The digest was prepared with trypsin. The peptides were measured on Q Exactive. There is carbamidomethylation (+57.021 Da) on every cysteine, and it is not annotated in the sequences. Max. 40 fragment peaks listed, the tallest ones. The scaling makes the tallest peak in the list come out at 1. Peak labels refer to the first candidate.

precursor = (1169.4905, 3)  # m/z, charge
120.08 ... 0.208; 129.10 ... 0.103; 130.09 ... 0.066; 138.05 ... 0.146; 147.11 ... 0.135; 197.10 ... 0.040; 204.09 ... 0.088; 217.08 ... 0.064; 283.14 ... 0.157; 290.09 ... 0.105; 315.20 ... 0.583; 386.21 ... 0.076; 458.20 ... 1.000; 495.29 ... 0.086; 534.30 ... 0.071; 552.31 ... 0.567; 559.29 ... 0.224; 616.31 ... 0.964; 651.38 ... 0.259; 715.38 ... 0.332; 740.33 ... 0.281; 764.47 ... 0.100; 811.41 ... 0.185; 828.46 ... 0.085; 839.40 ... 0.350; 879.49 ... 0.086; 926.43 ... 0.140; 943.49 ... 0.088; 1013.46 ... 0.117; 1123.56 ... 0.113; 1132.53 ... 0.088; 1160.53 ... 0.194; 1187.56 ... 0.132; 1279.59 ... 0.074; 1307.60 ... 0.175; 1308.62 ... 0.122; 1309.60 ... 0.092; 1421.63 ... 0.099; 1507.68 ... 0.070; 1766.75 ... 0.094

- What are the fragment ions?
  147.11: y1
315.20: y3
559.29: y5
616.31: y6
715.38: y7
828.46: y8
943.49: y9
1187.56: y11
458.20: b4
740.33: b7
839.40: b8
926.43: b9
1013.46: b10
1160.53: b11
1307.60: b12
1421.63: b13
1766.75: b16
129.10: y1-H2O
130.09: y1-NH3
495.29: y5-CH4SO
552.31: y6-CH4SO
651.38: y7-CH4SO
764.47: y8-CH4SO
879.49: y9-CH4SO
1123.56: y11-CH4SO
197.10: b2-NH3
811.41: a8
1132.53: a11
217.08: internal SE
283.14: internal PGQ
120.08: imm F

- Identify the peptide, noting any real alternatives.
  1. GREDPGQVSSFFNSEEAES(+79.97)GEDEDIVGPM(+15.99)PAK	very likely
2. GREDPGQVSSFFNS(+79.97)EEAESGEDEDIVGPM(+15.99)PAK	long shot

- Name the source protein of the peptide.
  GPALPP motifs-containing protein 1 (Gpalpp1, Q69ZC8), residues 128 to 159.